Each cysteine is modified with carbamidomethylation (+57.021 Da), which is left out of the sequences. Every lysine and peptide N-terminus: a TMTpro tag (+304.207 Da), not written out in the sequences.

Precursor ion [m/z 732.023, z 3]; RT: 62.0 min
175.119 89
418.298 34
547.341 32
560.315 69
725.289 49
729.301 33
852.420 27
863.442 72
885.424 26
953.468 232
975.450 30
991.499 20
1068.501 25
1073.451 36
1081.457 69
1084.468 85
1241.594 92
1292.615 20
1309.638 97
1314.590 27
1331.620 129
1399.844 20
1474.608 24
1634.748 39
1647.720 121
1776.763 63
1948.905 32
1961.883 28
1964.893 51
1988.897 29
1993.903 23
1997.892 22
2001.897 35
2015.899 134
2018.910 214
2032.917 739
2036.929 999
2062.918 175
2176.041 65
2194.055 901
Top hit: IEGSGDQIDTYELSGGAR with a sodium ion in place of a proton (+21.982 Da); the site is not settled
Estimated probability: 90%
Alternative assignments: -
From protein: Dynamin-1 (Dnm1, P21575)
Species: Rattus norvegicus
Explained peaks: 175.119 is y1 | 418.298 is b1 | 547.341 is b2 | 560.315 is y6 | 852.420 is y8 | 885.424 is b6 | 953.468 is y9 | 1068.501 is y10 | 1241.594 is b9 | 1292.615 is y12-NH3 | 1309.638 is y12 | 1634.748 is b12 | 1647.720 is y16 | 1776.763 is y17 | 1948.905 is b16 | 2194.055 is prec

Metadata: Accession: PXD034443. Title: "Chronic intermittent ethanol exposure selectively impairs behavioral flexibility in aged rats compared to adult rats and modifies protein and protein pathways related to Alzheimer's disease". The sample derives from Rattus norvegicus. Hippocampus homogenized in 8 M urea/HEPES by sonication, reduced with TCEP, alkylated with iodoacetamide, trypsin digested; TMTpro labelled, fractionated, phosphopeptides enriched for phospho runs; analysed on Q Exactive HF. Experimental condition: material: hippocampus; time: aged (70 weeks old at start); tmt mix: ethanol gavage and water gavage rats; fraction: 10. The digestion used trypsin. MS/MS acquired on Q Exactive HF.